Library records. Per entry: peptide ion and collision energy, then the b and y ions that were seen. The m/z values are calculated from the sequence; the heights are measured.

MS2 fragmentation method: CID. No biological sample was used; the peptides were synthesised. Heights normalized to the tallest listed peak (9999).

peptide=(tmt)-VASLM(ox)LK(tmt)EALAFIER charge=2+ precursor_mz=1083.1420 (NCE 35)
304.162 200 = y2; 329.239 1600 = b1; 400.276 2099 = b2; 417.246 1700 = y3; 487.308 1700 = b3; 564.314 3798 = y4; 600.392 3100 = b4; 609.388 300 = b7^2; 635.351 5097 = y5; 653.390 800 = y9^2
673.910 600 = b8^2; 709.428 1000 = b9^2; 747.427 1899 = b5; 748.435 3100 = y6; 765.970 800 = b10^2; 783.450 500 = y11^2; 801.489 1899 = b11^2; 819.472 9999 = y7; 839.992 900 = y12^2; 860.511 2199 = b6
875.023 1600 = b12^2; 883.508 900 = y13^2; 919.026 5097 = y14^2; 931.565 1600 = b13^2; 948.515 6498 = y8; 996.086 3701 = b14^2; 1217.769 2099 = b7; 1305.773 3601 = y9; 1346.812 4499 = b8; 1417.849 2199 = b9
1418.857 4299 = y10; 1530.933 2600 = b10; 1565.892 1899 = y11; 1601.970 2099 = b11; 1678.976 800 = y12; 1749.038 1899 = b12; 1766.008 2300 = y13; 1837.046 2500 = y14; 1862.123 1000 = b13; 1991.165 6098 = b14

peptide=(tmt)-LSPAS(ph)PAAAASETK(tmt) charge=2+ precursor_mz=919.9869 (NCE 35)
343.254 900 = b1; 376.276 1899 = y1; 430.286 1800 = b2; 477.323 700 = y2; 489.277 700 = y8^2; 527.339 200 = b3; 598.376 600 = b4; 606.366 300 = y3; 656.821 200 = y11^2; 693.398 700 = y4
705.347 300 = y12^2; 748.863 200 = y13^2; 764.435 1100 = y5; 765.375 400 = b5; 835.472 1899 = y6; 862.427 7001 = b6; 906.509 800 = y7; 933.464 200 = b7; 977.547 600 = y8; 1004.502 600 = b8
1074.599 9999 = y9; 1075.539 4199 = b9; 1146.576 400 = b10; 1241.598 300 = y10; 1312.635 700 = y11; 1362.650 200 = b12; 1409.688 1100 = y12; 1463.698 200 = b13; 1496.719 300 = y13

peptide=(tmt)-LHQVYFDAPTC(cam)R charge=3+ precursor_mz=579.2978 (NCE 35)
175.119 400 = y1; 240.660 300 = b2^2; 267.129 500 = y4^2; 302.647 200 = y5^2; 304.690 6699 = b3^2; 335.150 100 = y2; 343.254 800 = b1; 354.224 9999 = b4^2; 360.161 100 = y6^2; 433.695 6201 = y7^2
435.755 6498 = b5^2; 436.197 2800 = y3; 480.313 2700 = b2; 509.290 3300 = b6^2; 515.227 900 = y8^2; 533.250 5898 = y4; 564.761 5400 = y9^2; 566.803 6000 = b7^2; 602.322 3200 = b8^2; 604.287 3899 = y5
608.372 1999 = b3; 628.790 500 = y10^2; 650.848 200 = b9^2; 697.320 200 = y11^2; 701.372 400 = b10^2; 707.440 2400 = b4; 719.314 4799 = y6; 781.387 1100 = b11^2; 866.383 3899 = y7; 870.503 1400 = b5
1029.446 3200 = y8; 1128.514 300 = y9; 1203.636 100 = b8

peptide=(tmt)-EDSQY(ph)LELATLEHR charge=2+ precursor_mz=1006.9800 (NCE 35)
312.178 2099 = y2; 359.213 2199 = b1; 420.240 200 = y7^2; 441.220 1000 = y3; 474.240 9999 = b2; 484.762 200 = y8^2; 541.304 200 = y9^2; 554.305 1300 = y4; 561.272 1300 = b3; 655.352 3601 = y5
662.818 300 = y10^2; 689.330 1300 = b4; 726.389 4299 = y6; 770.364 1100 = y12^2; 827.877 1500 = y13^2; 839.473 4699 = y7; 919.924 1899 = b13^2; 932.360 2700 = b5; 968.516 7597 = y8; 1045.444 1500 = b6
1081.600 1800 = y9; 1174.487 3000 = b7; 1287.571 2700 = b8; 1324.630 700 = y10; 1358.608 2199 = b9; 1452.688 200 = y11; 1459.656 700 = b10; 1539.720 5497 = y12; 1572.740 600 = b11; 1654.747 1000 = y13
1701.782 1999 = b12; 1838.841 900 = b13

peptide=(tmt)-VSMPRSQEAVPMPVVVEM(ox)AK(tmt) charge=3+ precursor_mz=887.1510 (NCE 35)
376.276 3332 = y1; 447.313 2221 = y2; 559.328 2221 = y8^2; 572.803 2221 = b8^2; 594.348 2221 = y3; 608.321 4443 = b9^2; 644.364 2221 = b4; 657.856 9999 = b10^2; 673.375 1111 = y10^2; 706.382 2221 = b11^2
723.391 3332 = y4; 758.427 5556 = y12^2; 771.902 5556 = b12^2; 820.429 2221 = b13^2; 822.459 4443 = y5; 869.963 7778 = b14^2; 919.497 6664 = b15^2; 921.528 2221 = y6; 969.031 4443 = b16^2; 1033.552 5556 = b17^2
1117.649 3332 = y8; 1142.589 1111 = b19^2; 1166.107 1111 = y19^2; 1215.635 2221 = b9; 1314.704 6664 = b10; 1345.742 2221 = y10; 1542.797 1111 = b12